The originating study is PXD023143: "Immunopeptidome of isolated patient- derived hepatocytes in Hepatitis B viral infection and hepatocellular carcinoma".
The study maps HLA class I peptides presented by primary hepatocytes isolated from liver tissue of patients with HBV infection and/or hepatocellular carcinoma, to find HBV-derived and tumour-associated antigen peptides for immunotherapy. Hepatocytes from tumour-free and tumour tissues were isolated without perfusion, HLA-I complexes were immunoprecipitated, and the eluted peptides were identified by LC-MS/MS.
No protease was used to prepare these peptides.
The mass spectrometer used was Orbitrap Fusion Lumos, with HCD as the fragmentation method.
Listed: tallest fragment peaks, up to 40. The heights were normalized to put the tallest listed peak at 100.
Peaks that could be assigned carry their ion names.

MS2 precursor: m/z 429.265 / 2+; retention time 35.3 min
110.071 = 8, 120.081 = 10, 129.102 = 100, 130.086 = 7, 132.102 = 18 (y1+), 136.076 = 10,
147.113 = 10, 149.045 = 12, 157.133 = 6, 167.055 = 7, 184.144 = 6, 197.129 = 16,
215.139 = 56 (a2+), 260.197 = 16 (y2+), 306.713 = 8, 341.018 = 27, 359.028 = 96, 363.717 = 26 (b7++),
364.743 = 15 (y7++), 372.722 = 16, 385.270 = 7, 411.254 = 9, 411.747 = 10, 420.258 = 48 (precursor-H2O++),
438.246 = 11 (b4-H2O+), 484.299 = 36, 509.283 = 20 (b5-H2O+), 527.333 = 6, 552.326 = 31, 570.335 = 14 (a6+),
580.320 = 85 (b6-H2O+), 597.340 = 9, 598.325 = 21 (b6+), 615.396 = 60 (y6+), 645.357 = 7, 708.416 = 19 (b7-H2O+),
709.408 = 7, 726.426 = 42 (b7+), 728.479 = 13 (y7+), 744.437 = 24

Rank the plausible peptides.
ELGRAAKL
Chance of being right: 99%

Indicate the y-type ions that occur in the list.
y1, y2, y6 and y7.

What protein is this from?
Peroxiredoxin-6 (PRDX6, P30041), residues 50 to 57.